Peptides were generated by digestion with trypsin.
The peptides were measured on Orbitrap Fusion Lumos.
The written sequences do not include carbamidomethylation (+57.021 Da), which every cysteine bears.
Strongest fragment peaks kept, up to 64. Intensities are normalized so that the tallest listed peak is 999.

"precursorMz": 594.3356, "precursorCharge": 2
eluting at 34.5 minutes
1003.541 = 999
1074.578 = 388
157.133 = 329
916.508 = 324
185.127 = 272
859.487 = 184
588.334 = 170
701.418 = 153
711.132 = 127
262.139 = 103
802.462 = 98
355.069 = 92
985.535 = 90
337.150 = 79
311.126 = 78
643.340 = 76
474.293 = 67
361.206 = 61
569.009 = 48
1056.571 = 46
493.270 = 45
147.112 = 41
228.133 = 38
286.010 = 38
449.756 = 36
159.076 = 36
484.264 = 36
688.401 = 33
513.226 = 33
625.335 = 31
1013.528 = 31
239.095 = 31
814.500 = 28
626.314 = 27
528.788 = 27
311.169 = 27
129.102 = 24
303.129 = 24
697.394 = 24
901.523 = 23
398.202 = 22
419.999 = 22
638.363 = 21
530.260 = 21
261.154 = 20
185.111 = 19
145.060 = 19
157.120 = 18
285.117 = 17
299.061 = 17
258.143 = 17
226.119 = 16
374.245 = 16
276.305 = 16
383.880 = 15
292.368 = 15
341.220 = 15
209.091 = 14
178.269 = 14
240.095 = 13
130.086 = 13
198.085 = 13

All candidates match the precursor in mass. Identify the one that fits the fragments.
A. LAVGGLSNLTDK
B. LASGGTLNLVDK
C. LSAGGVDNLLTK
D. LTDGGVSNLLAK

Best fit: B
The b and y ion matches total 6 for A, 12 for B, 5 for C and 2 for D.

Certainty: confident
Annotated peaks: {"y1-H2O": 129.102, "y1-NH3": 130.086, "internal SG": 145.060, "y1": 147.112, "a2": 157.133, "internal AS": 159.076, "b2": 185.127, "internal LN": 228.133, "y2": 262.139, "internal SGGT": 303.129, "b4-H2O": 311.169, "internal LNL": 341.220, "y3": 361.206, "y9-H2O^2+": 449.756, "y4": 474.293, "y10-H2O^2+": 493.270, "y11-H2O^2+": 528.788, "y5": 588.334, "y6": 701.418, "y7": 802.462, "y8": 859.487, "y9": 916.508, "y10-H2O": 985.535, "y10": 1003.541, "y11-H2O": 1056.571, "y11": 1074.578}